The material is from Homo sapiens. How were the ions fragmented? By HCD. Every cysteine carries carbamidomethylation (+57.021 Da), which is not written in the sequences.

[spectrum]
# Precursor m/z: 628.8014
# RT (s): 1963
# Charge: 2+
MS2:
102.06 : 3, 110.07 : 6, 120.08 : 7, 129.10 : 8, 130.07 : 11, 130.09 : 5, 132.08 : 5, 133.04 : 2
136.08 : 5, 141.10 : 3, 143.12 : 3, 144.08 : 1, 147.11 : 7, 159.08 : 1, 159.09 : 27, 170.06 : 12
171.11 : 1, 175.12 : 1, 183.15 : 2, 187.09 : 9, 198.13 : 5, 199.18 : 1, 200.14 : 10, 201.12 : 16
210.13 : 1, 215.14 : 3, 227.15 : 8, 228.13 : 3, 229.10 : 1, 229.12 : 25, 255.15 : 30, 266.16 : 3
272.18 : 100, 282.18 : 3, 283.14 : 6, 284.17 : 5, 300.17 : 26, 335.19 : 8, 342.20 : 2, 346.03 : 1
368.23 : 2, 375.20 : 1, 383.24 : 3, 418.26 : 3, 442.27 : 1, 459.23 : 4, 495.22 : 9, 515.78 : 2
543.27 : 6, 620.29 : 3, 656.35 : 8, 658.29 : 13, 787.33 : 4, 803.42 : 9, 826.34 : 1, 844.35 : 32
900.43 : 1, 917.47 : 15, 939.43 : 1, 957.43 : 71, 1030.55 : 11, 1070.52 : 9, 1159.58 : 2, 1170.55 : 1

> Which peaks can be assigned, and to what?
ion	m/z
y1 +K	147.11
y3 +ST	335.19
y4 +C	495.22
y5 +Y	658.29
y6 +E	787.33
y7 +G	844.35
y8 +L	957.43
y9 +I	1070.52
b2 +WI	300.17
y1-H2O	129.10
y1-NH3	130.09
y7-H2O	826.34
y8-H2O	939.43
a2	272.18
precursor-NH3²⁺	620.29
int(LG-CO)	143.12
int(LG)	171.11
Imm-E	102.06
Imm-C(cam)	133.04
Imm-Y	136.08
Imm-W	159.09

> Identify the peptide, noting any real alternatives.
1) WILGEYCSTK 0.99

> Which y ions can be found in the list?
y1, y3, y4, y5, y6, y7, y8 and y9.

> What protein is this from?
Coatomer subunit beta (COPB1, P53618), residues 460 to 469.

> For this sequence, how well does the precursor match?
Calculated m/z: 628.8026; error: -2.0 ppm.